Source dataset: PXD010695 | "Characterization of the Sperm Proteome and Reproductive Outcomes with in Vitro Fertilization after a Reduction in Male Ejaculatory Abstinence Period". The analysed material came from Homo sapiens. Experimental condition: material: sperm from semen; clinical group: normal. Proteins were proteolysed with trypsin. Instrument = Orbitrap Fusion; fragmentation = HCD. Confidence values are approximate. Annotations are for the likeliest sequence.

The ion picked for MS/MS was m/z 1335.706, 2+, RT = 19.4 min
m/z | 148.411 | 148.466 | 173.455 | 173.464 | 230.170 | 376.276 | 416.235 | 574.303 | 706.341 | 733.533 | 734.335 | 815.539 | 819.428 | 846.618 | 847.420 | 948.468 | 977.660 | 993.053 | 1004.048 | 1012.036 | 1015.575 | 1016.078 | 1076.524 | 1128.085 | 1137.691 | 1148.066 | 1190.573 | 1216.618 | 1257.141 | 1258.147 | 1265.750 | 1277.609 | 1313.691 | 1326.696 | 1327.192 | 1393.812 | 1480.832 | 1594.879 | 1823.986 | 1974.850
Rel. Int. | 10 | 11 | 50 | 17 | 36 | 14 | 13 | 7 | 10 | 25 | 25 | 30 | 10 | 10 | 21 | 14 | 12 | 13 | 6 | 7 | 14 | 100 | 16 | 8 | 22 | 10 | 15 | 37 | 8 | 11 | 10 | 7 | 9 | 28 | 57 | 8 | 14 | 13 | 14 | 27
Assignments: 376.276 = y1 +K[TMT6plex], 733.533 = y2 +K[TMT6plex], 846.618 = y3 +L, 977.660 = y4 +M, 1137.691 = y5 +C[Carbamidomethyl], 1265.750 = y6 +Q, 1393.812 = y7 +Q, 1480.832 = y8 +S, 1594.879 = y9 +N, 1823.986 = y11 +TQ, 1128.085 = y15²⁺, 416.235 = b2 +[TMT6plex]-GE, 574.303 = b4 +GT, 734.335 = b5 +C[Carbamidomethyl], 847.420 = b6 +I, 948.468 = b7 +T, 1076.524 = b8 +Q, 1190.573 = b9 +N, 1277.609 = b10 +S, 1148.066 = b16²⁺, 706.341 = a5, 819.428 = a6, 1326.696 = p-H2O²⁺, 1327.192 = p-NH3²⁺, 230.170 = intact tag
Possible identities: {"[TMT6plex]-GEGTC[Carbamidomethyl]ITQNSQQC[Carbamidomethyl]MLK[TMT6plex]K[TMT6plex]": "99%"}
Molecular formula: C102[13C]12H195N28[15N]3O35S3
Theoretical neutral mass: 2669.3908 Da
Intensity explained: 55%
Source protein: Acrosomal protein SP-10 (ACRV1, P26436)
Taxon: Homo sapiens